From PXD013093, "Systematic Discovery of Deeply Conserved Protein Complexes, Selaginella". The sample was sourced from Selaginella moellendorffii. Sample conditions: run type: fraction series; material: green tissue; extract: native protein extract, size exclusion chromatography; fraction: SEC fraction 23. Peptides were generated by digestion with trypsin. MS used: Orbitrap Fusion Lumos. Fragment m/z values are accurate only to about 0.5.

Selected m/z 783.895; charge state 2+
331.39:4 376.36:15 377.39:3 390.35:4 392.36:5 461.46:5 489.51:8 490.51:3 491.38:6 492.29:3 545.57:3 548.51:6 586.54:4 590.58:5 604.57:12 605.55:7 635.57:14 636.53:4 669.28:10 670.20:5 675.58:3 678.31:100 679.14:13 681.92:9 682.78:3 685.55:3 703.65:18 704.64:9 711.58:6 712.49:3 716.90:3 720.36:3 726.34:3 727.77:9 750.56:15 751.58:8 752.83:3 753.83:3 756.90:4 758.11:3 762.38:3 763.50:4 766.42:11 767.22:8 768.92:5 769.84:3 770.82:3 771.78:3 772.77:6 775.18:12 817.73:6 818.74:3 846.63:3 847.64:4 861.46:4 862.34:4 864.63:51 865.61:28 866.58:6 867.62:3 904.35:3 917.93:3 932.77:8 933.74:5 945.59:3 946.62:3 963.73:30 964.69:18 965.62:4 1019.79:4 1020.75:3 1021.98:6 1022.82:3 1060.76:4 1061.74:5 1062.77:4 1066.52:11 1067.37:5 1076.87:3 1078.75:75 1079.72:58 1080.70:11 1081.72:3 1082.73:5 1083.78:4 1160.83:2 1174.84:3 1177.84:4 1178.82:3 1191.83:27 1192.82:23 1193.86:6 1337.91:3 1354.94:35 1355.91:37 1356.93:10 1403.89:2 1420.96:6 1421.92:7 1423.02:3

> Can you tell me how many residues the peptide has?
Length: 14 residues.

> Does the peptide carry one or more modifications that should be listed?
No, none to report.

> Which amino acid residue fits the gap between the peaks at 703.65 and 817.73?
The gap equals 114.08 and corresponds to asparagine (N), which has a residue mass of 114.04.

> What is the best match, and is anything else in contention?
IVYLDVNDSGTGWK
Est. probability: 0.99

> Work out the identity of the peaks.
y3+ +GWK (390.35) | y5+ +GT (548.51) | y6+ +S (635.57) | y7+ +D (750.56) | y8+ +N (864.63) | y9+ +V (963.73) | y10+ +D (1078.75) | y11+ +L (1191.83) | y12+ +Y (1354.94) | y12++ (678.31) | y13++ +V (727.77) | b3+ +IVY (376.36) | b4+ +L (489.51) | b5+ +D (604.57) | b6+ +V (703.65) | b7+ +N (817.73) | b8+ +D (932.77) | b9+ +S (1019.79) | b10+ +G (1076.87) | b11+ +T (1177.84) | b13+ +GW (1420.96) | y8-H2O+ (846.63) | y8-NH3+ (847.64) | y9-H2O+ (945.59) | y9-NH3+ (946.62) | y10-H2O+ (1060.76) | y10-NH3+ (1061.74) | y11-NH3+ (1174.84) | y12-NH3+ (1337.91) | y12-H2O++ (669.28) | b5-H2O+ (586.54) | b6-H2O+ (685.55) | b11-NH3+ (1160.83) | b13-NH3+ (1403.89) | a4+ (461.46) | a6+ (675.58) | prec-H2O++ (775.18) | b3+ isotope (377.39) | b4+ isotope (490.51) | y6+ isotope (636.53) | b6+ isotope (704.64) | y7+ isotope (751.58) | b7+ isotope (818.74) | y8+ isotope (865.61) | b8+ isotope (933.74) | y9+ isotope (964.69) | b9+ isotope (1020.75) | y10-NH3+ isotope (1062.77) | y10+ isotope (1079.72) | y11+ isotope (1192.82) | y12+ isotope (1355.91)

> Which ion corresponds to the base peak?
The ion observed at m/z 678.31 is y12++. It represents the last 12 residues (YLDVNDSGTGWK), charge 2+.

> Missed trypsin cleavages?
No missed cleavages.